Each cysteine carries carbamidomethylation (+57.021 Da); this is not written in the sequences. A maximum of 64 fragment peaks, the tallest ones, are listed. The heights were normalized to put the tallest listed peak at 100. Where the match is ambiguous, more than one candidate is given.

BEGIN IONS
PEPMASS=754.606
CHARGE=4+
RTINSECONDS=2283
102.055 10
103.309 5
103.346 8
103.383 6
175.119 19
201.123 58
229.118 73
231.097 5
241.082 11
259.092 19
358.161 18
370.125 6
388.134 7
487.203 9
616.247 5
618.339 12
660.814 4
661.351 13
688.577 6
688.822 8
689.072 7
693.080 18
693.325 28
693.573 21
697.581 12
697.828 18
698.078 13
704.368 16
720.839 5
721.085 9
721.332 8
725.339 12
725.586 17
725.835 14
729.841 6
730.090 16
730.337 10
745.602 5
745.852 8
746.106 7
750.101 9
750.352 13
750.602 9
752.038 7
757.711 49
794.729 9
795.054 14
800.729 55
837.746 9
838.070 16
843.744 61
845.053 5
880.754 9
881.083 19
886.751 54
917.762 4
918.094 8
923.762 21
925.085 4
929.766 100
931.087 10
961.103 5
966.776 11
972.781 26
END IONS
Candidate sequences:
1. VEEEEECEEGQIPRPRPQHPERER (90%)
Elemental formula: C123H195N41O46S
Share of listed intensity explained: 68%
Fragment assignments:
immonium E: 102.055
y1+: 175.119
a2+: 201.123
b2+: 229.118
EE-CO internal: 231.097
EE-H2O internal: 241.082
EE internal: 259.092
b3+: 358.161
EEE-H2O internal: 370.125
EEE internal: 388.134
b4+: 487.203
b5+: 616.247
y15+++: 618.339
y16+++: 661.351
y22++++: 697.581
y22++++ iso1: 697.828
y22++++ iso2: 698.078
y17+++: 704.368
y23++++: 729.841
y23++++ iso1: 730.090
y23++++ iso2: 730.337
precursor-H2O++++: 750.101
precursor-NH3++++: 750.352
precursor-NH3++++ iso1: 750.602
y18+++: 757.711
y19+++: 800.729
y20+++: 843.744
y21+++: 886.751
y22+++: 929.766
y23+++: 972.781

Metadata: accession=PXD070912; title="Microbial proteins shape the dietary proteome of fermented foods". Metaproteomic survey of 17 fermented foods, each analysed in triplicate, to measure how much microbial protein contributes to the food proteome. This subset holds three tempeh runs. The digestion used trypsin. Instrument used: Orbitrap Exploris 480. Fragmentation used: HCD.